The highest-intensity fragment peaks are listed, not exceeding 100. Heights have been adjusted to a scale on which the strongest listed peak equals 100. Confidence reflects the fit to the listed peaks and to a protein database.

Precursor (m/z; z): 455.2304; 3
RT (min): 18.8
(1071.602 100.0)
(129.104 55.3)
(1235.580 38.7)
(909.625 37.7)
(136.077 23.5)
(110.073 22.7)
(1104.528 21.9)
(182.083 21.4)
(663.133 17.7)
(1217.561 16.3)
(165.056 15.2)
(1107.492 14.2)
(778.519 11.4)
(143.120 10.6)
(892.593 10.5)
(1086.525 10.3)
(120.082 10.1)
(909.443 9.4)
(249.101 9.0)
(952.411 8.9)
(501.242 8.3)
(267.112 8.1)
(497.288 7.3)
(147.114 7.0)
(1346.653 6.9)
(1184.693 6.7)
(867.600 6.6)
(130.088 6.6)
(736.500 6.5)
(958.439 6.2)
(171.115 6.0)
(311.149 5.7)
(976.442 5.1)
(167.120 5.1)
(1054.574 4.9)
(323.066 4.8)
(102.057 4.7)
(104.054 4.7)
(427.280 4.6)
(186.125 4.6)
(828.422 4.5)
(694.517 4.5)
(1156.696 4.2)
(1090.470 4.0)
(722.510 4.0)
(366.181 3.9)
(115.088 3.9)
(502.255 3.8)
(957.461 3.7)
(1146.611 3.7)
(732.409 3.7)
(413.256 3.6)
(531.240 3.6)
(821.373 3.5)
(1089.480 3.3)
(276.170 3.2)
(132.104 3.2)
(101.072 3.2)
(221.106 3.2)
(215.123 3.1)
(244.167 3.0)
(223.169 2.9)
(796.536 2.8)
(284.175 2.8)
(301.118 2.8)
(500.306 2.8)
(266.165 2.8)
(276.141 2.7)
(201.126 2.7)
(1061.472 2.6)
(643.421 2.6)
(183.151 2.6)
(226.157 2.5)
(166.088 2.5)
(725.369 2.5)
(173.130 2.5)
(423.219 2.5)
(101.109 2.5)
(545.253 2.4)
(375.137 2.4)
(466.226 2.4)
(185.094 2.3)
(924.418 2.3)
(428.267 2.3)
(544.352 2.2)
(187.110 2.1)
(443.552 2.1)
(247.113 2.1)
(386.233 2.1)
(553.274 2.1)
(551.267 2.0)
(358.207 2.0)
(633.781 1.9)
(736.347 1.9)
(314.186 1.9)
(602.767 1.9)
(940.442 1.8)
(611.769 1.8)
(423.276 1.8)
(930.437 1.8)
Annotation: 147.114 = y1, 284.175 = y2, 828.422 = y6, 957.461 = y7, 1104.528 = y8, 1235.580 = y9, 1217.561 = b9, 129.104 = y1-H2O, 130.088 = y1-NH3, 266.165 = y2-H2O, 940.442 = y7-NH3, 1086.525 = y8-H2O, 101.109 = a1, 545.253 = DRLC[Carbamidomethyl] internal, 102.057 = immonium E, 104.054 = immonium M, 110.073 = immonium H, 120.082 = immonium F
Call: KMFEDRLC[Carbamidomethyl]HK
Confidence in the match: 0.99
Monoisotopic mass: 1362.6537 Da | Precursor mass error: +11.5 ppm | Matched intensity: 29% | Bond coverage: 6 of 9 | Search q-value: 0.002 | Observed mass: 1362.669 Da | Peptide ends: one end was not made by the enzyme

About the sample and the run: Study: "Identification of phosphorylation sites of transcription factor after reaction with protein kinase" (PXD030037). Organism of origin: Malus domestica. In vitro kinase reaction products separated by 10% SDS-PAGE and stained with Coomassie; in-gel chymotrypsin digestion; nanoflow UPLC on an in-house C18 column (6-95% acetonitrile); Q Exactive top-20 data-dependent acquisition. The sample: extract: in-gel chymotrypsin digest. Enzyme: chymotrypsin. Measured on Q Exactive.